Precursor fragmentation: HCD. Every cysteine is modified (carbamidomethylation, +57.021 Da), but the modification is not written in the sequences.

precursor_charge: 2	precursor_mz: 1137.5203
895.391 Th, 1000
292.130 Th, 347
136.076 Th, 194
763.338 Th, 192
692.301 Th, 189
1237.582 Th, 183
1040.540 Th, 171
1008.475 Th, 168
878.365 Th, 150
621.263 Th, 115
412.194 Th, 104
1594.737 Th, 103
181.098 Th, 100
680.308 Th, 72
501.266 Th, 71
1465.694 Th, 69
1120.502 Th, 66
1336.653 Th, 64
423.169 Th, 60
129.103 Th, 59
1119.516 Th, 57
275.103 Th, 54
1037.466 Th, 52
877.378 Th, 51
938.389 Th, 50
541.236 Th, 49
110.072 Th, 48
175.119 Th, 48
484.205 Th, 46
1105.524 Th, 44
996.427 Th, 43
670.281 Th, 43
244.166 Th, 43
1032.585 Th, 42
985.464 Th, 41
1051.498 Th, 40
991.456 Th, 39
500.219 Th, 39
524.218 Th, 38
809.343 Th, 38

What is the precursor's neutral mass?
Multiplying (m/z − 1.00728) by 2 gives a neutral mass of 2273.026 Da.

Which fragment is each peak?
412.19 = y4, 541.24 = y5, 670.28 = y6, 895.39 = y8, 1008.48 = y9, 1237.58 = y11, 1336.65 = y12, 1465.69 = y13, 1594.74 = y14, 292.13 = b2, 423.17 = b3, 524.22 = b4, 680.31 = b6, 809.34 = b7, 938.39 = b8, 1037.47 = b9, 877.38 = y8-H2O, 878.37 = y8-NH3, 991.46 = y9-NH3, 1119.52 = y10-NH3, 275.10 = b2-NH3, 1120.50 = b10-H2O, 484.21 = int PQEE, 621.26 = int PQEEH, 692.30 = int PQEEHA, 110.07 = immonium H, 136.08 = immonium Y

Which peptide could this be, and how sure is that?
YQMTGVEEVTQIPQEEHAAN (99%)

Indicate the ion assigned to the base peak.
m/z 895.391 is labelled y8, which refers to the last 8 residues (PQEEHAAN), charge 1+.

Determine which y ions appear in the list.
y4, y5, y6, y8, y9, y11, y12, y13 and y14.

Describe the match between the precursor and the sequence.
Against the calculated m/z of 1137.5208, the error is -0.4 ppm.